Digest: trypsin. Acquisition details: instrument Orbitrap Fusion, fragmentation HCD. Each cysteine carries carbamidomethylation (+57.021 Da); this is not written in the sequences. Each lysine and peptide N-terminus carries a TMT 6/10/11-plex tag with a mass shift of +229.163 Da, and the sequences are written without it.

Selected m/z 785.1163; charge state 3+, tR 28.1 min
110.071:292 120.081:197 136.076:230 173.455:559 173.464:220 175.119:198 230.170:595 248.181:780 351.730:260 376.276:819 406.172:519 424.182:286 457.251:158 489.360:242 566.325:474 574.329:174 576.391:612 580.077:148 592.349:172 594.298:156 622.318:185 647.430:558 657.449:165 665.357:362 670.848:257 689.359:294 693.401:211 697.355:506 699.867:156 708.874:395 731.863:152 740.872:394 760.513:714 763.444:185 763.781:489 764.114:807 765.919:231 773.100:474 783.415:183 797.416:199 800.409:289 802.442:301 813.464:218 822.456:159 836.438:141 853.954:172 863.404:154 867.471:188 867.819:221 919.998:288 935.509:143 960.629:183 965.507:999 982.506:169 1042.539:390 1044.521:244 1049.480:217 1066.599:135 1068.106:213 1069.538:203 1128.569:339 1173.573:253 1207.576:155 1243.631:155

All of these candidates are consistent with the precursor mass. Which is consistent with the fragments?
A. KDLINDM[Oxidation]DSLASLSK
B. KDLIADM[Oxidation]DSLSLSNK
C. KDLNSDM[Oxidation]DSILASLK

Answer: C

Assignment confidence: 0.99
Fragment assignments:
- 376.276: y1
- 764.114: precursor-CH4SO+++ 13C
- 760.513: y5
- 576.391: y3
- 230.170: whole tag
- 647.430: y4
- 697.355: b8++
- 763.781: precursor-CH4SO+++
- 566.325: b6++
- 740.872: b9++
- 351.730: b2++
- 489.360: y2
- 797.416: b10++
- 960.629: y7
- 853.954: b11++
- 731.863: b9-H2O++
Likely co-fragmented peptide: AQGGQELEMISGTMTSEK (3+), giving y3 592.349, y4 693.401, b6 800.409, y7 982.506, b8 1042.539, y8 1069.538, b9 1173.573